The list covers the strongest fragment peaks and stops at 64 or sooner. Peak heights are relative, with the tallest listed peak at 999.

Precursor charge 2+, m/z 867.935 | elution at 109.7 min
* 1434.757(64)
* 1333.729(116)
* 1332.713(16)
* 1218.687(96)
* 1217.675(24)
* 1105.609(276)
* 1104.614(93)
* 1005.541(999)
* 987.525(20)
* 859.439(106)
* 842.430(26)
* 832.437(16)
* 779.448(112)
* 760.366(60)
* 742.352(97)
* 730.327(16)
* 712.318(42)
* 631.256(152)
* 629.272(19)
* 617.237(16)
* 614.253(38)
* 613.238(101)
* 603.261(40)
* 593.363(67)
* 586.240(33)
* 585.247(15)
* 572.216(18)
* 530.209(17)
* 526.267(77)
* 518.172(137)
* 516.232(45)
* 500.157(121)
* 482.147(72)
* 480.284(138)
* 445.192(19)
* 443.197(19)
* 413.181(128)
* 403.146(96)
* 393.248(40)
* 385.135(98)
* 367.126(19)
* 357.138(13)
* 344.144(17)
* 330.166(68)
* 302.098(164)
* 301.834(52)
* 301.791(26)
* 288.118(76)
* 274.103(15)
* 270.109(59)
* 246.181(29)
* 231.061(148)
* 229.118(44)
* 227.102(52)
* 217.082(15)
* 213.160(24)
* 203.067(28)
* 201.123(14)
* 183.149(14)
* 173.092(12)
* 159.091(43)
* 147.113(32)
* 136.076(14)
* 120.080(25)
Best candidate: DDATDLVPEWLSFVK
Est. probability: 99%
Mods: none; Calculated monoisotopic mass: 1733.8512 Da; Share of listed intensity explained: 73%; Cleavages seen: 12 of 14; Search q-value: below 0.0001; From protein: Histidine kinase/HSP90-like ATPase domain-containing protein (SMACR_04445, A0A8S8ZWW4); Protein's organism: Sordaria macrospora; Neutral mass: 1733.855 Da; Cleavage: one end was not made by the enzyme
Peak labels:
- y8+, 1005.541
- b3+, 302.098
- b6+, 631.256
- b2+, 231.061
- y4+, 480.284
- b5+, 518.172
- internal PEW, 413.181
- b5-H2O+, 500.157
- y6+, 779.448
- b6-H2O+, 613.238
- b4-H2O+, 385.135
- b4+, 403.146
- y9+, 1104.614
- internal PEWL, 526.267
- internal DAT, 288.118
- internal TDL, 330.166
- y5+, 593.363
- internal PEWLSF, 760.366
- internal DAT-H2O, 270.109
- internal PE, 227.102
- internal DL, 229.118
- immonium W, 159.091
- b7-H2O+, 712.318
- y3+, 393.248
- a6+, 603.261
- y1+, 147.113
- y2+, 246.181
- a2+, 203.067
- immonium F, 120.080
- internal LV, 213.160
- y8-H2O+, 987.525
- y11+, 1332.713
- b7+, 730.327
- internal TD, 217.082
- a3+, 274.103
- internal LS, 201.123
- internal AT, 173.092

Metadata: The sample derives from Sordaria macrospora. Protease: trypsin.